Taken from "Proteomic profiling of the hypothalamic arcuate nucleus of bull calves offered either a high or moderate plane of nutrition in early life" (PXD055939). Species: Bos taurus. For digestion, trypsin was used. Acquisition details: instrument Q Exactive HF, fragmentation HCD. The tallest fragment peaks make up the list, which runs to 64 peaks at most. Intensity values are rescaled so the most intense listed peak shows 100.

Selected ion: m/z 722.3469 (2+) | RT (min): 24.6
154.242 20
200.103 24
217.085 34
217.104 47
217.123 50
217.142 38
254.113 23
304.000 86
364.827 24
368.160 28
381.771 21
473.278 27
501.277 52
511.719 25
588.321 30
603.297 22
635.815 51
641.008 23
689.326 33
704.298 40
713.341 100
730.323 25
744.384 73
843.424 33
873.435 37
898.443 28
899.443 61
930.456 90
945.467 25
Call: QAADQGGDLSPAASR
ID confidence: probable
PTMs: none
Theoretical neutral mass: 1442.6750 Da
Precursor error: +3.0 ppm
Share of listed intensity explained: 33%
Protein: Serine/threonine-protein kinase 10 (STK10, E1BK52)
Observed mass: 1442.679 Da
Matched peaks: 200.103: b_2; 254.113: b_3-NH3; 368.160: b_4-H2O; 501.277: y_5; 588.321: y_6; 713.341: prec-H2O^2; 873.435: y_9; 930.456: y_10